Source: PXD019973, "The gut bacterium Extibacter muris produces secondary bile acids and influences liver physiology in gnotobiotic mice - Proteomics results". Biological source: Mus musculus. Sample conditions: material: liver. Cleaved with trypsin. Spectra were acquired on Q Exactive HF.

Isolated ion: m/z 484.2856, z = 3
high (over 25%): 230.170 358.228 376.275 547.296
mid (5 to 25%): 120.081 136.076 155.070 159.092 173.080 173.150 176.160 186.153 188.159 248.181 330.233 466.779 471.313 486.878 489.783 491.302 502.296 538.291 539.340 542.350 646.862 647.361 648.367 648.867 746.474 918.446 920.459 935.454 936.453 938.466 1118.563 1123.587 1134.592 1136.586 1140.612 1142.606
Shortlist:
  (+229.16)-QLAPIWDK(+229.16) + a sodium ion in place of a proton (+21.982 Da) (site open) | 0.90
Species: Mus musculus
Fragment matches: 376.275 (y_1) | 358.228 (b_1) | 471.313 (b_2) | 542.350 (b_3) | 330.233 (a_1) | 159.092 (imm. W) | 230.170 (cleaved tag)